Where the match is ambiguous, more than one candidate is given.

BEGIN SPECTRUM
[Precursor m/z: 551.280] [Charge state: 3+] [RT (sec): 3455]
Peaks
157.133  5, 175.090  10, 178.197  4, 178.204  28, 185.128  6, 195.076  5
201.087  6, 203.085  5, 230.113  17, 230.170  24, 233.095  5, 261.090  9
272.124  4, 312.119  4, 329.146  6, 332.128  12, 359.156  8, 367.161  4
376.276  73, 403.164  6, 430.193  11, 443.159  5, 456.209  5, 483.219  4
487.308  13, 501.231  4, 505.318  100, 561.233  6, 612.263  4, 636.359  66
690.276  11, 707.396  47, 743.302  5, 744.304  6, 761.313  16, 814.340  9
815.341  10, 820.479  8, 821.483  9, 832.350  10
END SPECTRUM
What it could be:
  TQEAMEAALAMEK(+229.16) (firm, 99%)
Theoretical neutral mass: 1650.8160 Da | Matched intensity: 85% | Measured neutral mass: 1650.818 Da
Peak labels: y2 (505.318), y1 (376.276), y3 (636.359), y4 (707.396), intact tag (230.170), b2 (230.113), b7 (761.313), y2-H2O (487.308), int(EAM) (332.128), b4 (430.193), b6 (690.276), int(AM-CO) (175.090), b8 (832.350), int(ME) (261.090), b8-H2O (814.340), b3 (359.156), y5 (820.479), b5 (561.233), int(AMEA) (403.164), int(AL) (185.128), int(QEA) (329.146), int(EA) (201.087), int(AL-CO) (157.133), int(ME-CO) (233.095), b7-H2O (743.302), int(AM) (203.085), int(EAA) (272.124)

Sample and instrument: Organism: Mus musculus. Protease: trypsin. Measured on Orbitrap Fusion Lumos (HCD).